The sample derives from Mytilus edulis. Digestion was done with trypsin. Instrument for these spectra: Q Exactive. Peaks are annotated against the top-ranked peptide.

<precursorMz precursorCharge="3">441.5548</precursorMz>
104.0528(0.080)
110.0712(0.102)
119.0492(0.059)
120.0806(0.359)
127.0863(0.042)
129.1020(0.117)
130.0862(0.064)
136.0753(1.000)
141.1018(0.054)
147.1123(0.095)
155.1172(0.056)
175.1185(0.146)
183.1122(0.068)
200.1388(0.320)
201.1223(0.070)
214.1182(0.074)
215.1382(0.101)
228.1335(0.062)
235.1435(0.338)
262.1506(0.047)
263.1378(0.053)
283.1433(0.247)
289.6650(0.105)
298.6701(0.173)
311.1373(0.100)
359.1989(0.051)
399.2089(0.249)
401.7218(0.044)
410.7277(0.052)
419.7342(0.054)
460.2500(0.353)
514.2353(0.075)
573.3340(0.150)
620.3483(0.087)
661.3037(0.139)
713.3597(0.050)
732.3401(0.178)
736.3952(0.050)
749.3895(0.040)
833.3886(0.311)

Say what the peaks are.
175.1185 is y(1) +R, 262.1506 is y(2) +S, 399.2089 is y(3) +H, 514.2353 is y(4) +D, 661.3037 is y(5) +F, 732.3401 is y(6) +A, 833.3886 is y(7) +T, 263.1378 is b(2) +YV, 235.1435 is a(2), 200.1388 is int. NI-CO, 214.1182 is int. VN, 215.1382 is int. IT, 228.1335 is int. NI, 110.0712 is Imm-H, 120.0806 is Imm-F, 136.0753 is Imm-Y

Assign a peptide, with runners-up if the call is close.
YVNITAFDHSR
Conf.: 0.99

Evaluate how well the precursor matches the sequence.
We calculate m/z 441.5544, so the error is +0.8 ppm.

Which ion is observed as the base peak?
The peak at m/z 136.0753 comes from Imm-Y, that is, the immonium ion of tyrosine.

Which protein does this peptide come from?
protein-tyrosine-phosphatase (MEDL_35517, A0A8S3SVN4), residues 674 to 684.